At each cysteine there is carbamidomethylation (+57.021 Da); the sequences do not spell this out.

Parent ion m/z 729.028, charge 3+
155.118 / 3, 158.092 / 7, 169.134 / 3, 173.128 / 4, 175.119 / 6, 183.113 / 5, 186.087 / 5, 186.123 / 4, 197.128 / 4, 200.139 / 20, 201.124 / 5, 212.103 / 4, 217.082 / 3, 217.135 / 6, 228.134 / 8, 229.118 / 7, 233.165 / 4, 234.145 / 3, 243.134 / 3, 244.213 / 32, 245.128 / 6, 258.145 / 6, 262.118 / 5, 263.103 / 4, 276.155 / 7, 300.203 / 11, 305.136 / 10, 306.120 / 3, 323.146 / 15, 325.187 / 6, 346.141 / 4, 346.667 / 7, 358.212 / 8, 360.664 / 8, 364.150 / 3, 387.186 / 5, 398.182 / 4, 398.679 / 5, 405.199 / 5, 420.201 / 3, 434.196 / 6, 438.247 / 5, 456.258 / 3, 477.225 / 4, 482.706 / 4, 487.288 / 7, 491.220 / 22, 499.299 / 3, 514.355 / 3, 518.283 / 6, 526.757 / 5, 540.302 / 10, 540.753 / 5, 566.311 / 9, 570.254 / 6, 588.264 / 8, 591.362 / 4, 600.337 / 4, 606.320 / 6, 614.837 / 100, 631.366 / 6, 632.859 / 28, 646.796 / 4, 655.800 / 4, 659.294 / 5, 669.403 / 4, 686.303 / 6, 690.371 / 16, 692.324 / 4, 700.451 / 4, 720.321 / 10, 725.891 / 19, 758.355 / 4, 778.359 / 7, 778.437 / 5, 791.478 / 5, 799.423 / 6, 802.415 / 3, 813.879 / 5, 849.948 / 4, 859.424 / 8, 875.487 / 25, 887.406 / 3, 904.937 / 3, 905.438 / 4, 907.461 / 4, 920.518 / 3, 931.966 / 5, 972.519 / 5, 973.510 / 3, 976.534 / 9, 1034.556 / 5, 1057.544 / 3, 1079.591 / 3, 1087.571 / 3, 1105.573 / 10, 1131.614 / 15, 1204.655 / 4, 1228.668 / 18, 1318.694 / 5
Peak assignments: y2 +EK 276.155, y3 +E 405.199, y4 +L 518.283, y5 +L 631.366, y6 +F 778.437, y7 +P 875.487, y7 2+ 438.247, y8 +T 976.534, y9 +E 1105.573, y10 +V 1204.655, y11 +N 1318.694, y15 2+ 931.966, b2 +NA 186.087, b3 +H 323.146, b4 +P 420.201, b6 +YH 720.321, b6 2+ 360.664, b7 2+ +F 434.196, b8 2+ +N 491.220, b9 2+ +V 540.753, b11 2+ +ET 655.800, y2-H2O 258.145, y3-H2O 387.186, y9-H2O 1087.571, b3-H2O 305.136, b3-NH3 306.120, b8-NH3 2+ 482.706, b11-H2O 2+ 646.796, a2 158.092, a6 692.324, int PFL 358.212, int HPY 398.182, int PFLLE 600.337, int PYHFN 659.294
Candidates, best first:
1) NAHPYHFNVETPFLLEEK	firm, 99%
Modified residues: none
Matched intensity: 30%
Organism: Entamoeba histolytica
Measured neutral mass: 2184.062 Da

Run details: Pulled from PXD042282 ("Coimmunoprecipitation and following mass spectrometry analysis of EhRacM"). Biological source: Entamoeba histolytica HM-1:IMSS. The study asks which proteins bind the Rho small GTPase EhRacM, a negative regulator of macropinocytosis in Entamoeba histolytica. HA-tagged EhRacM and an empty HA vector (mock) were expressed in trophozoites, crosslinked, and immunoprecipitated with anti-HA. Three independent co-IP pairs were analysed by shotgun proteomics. Experimental condition: strain: HM-1:IMSS; material: trophozoites; genotype: empty vector (pEhEx-HA mock); treatment: DSP crosslinking; medium: BIS medium; extract: anti-HA co-immunoprecipitation eluate. Peptides were generated by digestion with trypsin. Recorded on Orbitrap Fusion Lumos.